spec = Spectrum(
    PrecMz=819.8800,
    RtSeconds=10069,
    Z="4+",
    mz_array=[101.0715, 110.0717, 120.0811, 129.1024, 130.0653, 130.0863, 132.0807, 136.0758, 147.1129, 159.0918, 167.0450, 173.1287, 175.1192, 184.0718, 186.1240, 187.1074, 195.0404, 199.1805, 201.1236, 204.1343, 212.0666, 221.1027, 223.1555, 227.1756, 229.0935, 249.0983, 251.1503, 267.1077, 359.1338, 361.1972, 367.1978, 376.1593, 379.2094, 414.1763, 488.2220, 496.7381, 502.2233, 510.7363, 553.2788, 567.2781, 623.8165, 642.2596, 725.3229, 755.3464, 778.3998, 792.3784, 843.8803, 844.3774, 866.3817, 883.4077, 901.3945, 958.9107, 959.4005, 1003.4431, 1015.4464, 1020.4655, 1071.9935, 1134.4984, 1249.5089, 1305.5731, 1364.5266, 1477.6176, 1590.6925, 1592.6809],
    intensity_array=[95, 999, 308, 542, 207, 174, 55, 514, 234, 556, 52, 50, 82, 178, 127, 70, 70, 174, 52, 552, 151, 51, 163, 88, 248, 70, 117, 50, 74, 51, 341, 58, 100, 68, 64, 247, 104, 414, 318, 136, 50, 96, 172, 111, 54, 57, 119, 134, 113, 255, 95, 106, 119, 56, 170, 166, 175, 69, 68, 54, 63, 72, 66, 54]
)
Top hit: NNFEHIQHIIIDDAQNFRTEDGDWYGK with an M+1 precursor
Match confidence: probable, 90%
Chemical formula: C145H207N41O47; Share of listed intensity explained: 83%; Bond coverage: 16 of 26; Order not fixed by the main ion series: E4-H5, A14-D21, G22-D23
Fragment assignments:
110.0717 H immonium
159.0918 W immonium
204.1343 y2
129.1024 y1-H2O
136.0758 Y immonium
510.7363 b8^2
367.1978 y3
553.2788 y4
120.0811 F immonium
883.4077 b7
229.0935 b2
147.1129 y1
1071.9935 y18^2
199.1805 int II-CO
130.0863 y1-NH3
725.3229 y6
1015.4464 y17^2
1020.4655 b8
223.1555 int HI-CO
212.0666 b2-NH3
567.2781 b9^2
844.3774 y14^2+i
186.1240 y2-H2O
843.8803 y14^2
251.1503 int HI
866.3817 b7-NH3
755.3464 b6
958.9107 y16^2
502.2233 b8-NH3^2
379.2094 int HIQ
642.2596 b5
901.3945 y15^2
101.0715 Q immonium
227.1756 int II
359.1338 b3-NH3
249.0983 int EH-H2O
187.1074 y2-NH3
414.1763 int FEH
376.1593 b3
1003.4431 b8-NH3
623.8165 b10^2
267.1077 int EH

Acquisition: The sample was prepared from Homo sapiens. The sample: material: peripheral blood mononuclear cells; treatment: untreated control; extract: nuclear proteins; method: Q Exactive LC-MS/MS. The peptides come from proteins digested with trypsin. Method used for fragmentation: HCD.